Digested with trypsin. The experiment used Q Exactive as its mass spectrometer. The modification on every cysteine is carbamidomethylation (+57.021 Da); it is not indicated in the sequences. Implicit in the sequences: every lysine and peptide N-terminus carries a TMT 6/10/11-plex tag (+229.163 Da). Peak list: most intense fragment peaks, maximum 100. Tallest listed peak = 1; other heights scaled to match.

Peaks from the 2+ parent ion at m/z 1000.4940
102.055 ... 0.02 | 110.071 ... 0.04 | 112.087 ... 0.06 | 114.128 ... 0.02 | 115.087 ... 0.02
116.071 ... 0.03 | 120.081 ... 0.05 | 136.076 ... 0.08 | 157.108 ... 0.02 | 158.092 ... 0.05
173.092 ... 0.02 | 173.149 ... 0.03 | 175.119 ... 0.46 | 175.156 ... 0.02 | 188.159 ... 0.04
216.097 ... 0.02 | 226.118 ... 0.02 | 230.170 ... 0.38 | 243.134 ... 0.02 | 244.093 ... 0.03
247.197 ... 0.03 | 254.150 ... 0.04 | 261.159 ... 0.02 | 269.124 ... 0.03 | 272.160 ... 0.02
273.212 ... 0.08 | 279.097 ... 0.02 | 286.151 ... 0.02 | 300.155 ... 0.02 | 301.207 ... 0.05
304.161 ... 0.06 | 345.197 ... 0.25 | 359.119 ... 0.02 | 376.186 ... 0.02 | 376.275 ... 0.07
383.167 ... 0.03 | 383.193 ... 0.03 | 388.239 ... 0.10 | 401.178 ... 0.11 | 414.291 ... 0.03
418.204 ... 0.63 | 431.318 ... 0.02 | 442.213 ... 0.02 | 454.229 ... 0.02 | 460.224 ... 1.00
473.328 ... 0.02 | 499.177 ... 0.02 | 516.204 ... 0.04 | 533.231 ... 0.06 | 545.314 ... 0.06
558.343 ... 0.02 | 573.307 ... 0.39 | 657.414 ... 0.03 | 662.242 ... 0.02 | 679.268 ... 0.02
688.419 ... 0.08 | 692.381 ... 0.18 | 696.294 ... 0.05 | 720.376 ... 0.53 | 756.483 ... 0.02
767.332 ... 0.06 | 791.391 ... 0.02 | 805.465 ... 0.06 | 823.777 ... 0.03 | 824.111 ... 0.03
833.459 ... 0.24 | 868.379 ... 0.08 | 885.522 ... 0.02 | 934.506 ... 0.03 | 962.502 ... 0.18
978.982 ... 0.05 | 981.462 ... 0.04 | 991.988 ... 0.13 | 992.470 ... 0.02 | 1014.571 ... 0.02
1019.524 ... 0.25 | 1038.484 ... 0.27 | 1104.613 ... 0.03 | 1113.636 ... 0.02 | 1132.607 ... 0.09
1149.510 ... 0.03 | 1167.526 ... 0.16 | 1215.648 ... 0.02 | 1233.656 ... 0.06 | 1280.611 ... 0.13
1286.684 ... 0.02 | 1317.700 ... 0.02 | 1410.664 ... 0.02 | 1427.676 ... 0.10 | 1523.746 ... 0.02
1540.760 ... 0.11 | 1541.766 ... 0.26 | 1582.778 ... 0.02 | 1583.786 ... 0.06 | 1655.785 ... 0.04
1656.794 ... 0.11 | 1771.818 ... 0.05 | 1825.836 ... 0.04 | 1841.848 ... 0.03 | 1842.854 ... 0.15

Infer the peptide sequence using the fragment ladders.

Converting the precursor at m/z 1000.4940 (2+) to neutral mass gives 1998.973 Da.

y ions, from the C-terminus, starting at water plus a proton (19.018):
y1 175.119: +156.101 = R
y2 304.161: +129.042 = E
y3 418.204: +114.043 = N
y4 533.231: +115.027 = D
y5 696.294: +163.063 = Y
y6 767.332: +71.038 = A
y7 868.379: +101.047 = T
y8 981.462: +113.083 = L/I
y9 1038.484: +57.022 = G
y10 1167.526: +129.042 = E
y11 1280.611: +113.085 = L/I
y12 1427.676: +147.065 = F
y13 1540.760: +113.084 = L/I
y14 1655.785: +115.025 = D
End of the y ladder to MH+: 344.20 = D with the terminal +229.16

b-ion series, N-terminus onward, starting at 1.007 (a proton):
b1 345.197: +344.190 = D with the terminal +229.16
b2 460.224: +115.027 = D
b3 573.307: +113.083 = L/I
b4 720.376: +147.069 = F
b5 833.459: +113.083 = L/I
b6 962.502: +129.043 = E
b7 1019.524: +57.022 = G
b8 1132.607: +113.083 = L/I
b9 1233.656: +101.049 = T
b(n) 1582.778: +349.122 = an open gap
From the end of the b ladder to the whole peptide (MH+, less water): 399.19 = an open gap

The matching sequence is DDLFIEGITAYDNER, which has a calculated mass of 1998.974 Da. The steps do not tell L from I, so the letters chosen there are not shown by the ladders.

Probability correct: 99%
Peak annotations: 175.119 -> y1 | 304.161 -> y2 | 418.204 -> y3 | 533.231 -> y4 | 696.294 -> y5 | 767.332 -> y6 | 868.379 -> y7 | 981.462 -> y8 | 1038.484 -> y9 | 1167.526 -> y10 | 1280.611 -> y11 | 1427.676 -> y12 | 1540.760 -> y13 | 1655.785 -> y14 | 345.197 -> b1 | 460.224 -> b2 | 573.307 -> b3 | 720.376 -> b4 | 833.459 -> b5 | 962.502 -> b6 | 1019.524 -> b7 | 1132.607 -> b8 | 1233.656 -> b9 | 1582.778 -> b12 | 157.108 -> y1-18 | 158.092 -> y1-17 | 286.151 -> y2-18 | 401.178 -> y3-17 | 516.204 -> y4-17 | 679.268 -> y5-17 | 1149.510 -> y10-18 | 1410.664 -> y12-17 | 1523.746 -> y13-17 | 442.213 -> b2-18 | 1215.648 -> b9-18 | 1286.684 -> b10-18 | 545.314 -> a3 | 692.381 -> a4 | 805.465 -> a5 | 934.506 -> a6 | 1104.613 -> a8 | 991.988 -> parent-17^2 | 173.092 -> int(TA) | 216.097 -> int(NE-28) | 243.134 -> int(IE) | 244.093 -> int(NE) | 254.150 -> int(GIT-18) | 261.159 -> int(LF) | 272.160 -> int(GIT) | 279.097 -> int(YD) | 300.155 -> int(IEG) | 359.119 -> int(DNE) | 376.186 -> int(DLF) | 102.055 -> imm E | 112.087 -> imm R-17 | 120.081 -> imm F | 136.076 -> imm Y | 230.170 -> intact tag